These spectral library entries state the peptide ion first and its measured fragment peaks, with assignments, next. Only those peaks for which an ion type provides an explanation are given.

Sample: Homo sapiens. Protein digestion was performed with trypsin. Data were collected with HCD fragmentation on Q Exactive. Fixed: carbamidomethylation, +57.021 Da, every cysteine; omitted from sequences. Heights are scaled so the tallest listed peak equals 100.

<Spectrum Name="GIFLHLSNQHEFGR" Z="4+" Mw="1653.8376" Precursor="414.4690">
<productMz>120.08 143.12 175.12 508.25 645.31 974.46 379.21 158.09 487.72 408.87 398.22 1087.53 171.11</productMz>
<intensity>100 55 43 21 13 13 12 11 11 11 10 8 8</intensity>
<annotation>"Imm-F" "a2" "y1" "y4" "y5" "y8" "y3" "y1-17" "y8^2" "y10^3" "int. FLH" "y9" "b2"</annotation>
</Spectrum>
Confidence in the match: very high, 99%

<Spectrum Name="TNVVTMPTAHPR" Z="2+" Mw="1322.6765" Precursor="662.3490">
<productMz>216.10 678.37 910.45 315.17 1009.51 175.12 110.07 809.40 272.17 270.15 407.21</productMz>
<intensity>100 51 49 38 31 30 26 25 23 17 16</intensity>
<annotation>"b2" "y6" "y8" "b3" "y9" "y1" "Imm-H" "y7" "y2" "int. PTA" "int. PTAH"</annotation>
</Spectrum>
Confidence in the match: very high, 99%

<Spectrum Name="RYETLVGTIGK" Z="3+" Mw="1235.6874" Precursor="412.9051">
<productMz>86.10 129.10 204.13 550.27 136.08 130.09 635.35 147.11 663.35 475.29 449.22 532.25 201.12 186.12 187.11 317.22 574.36 522.27 320.17 457.28 102.06 112.09 258.15 240.14 292.18</productMz>
<intensity>100 23 19 16 14 13 13 12 11 11 10 8 7 6 6 6 6 5 5 5 5 5 3 3 2</intensity>
<annotation>"Imm-L/I" "y1-18" "y2" "b4" "Imm-Y" "y1-17" "a5" "y1" "b5" "y5" "b3" "b4-18" "y4-17^2" "y2-18" "y2-17" "y3" "y6" "a4" "b2" "y5-18" "Imm-E" "Imm-R-17" "int. VGT" "int. VGT-18" "a2"</annotation>
</Spectrum>
Confidence in the match: very high, 99%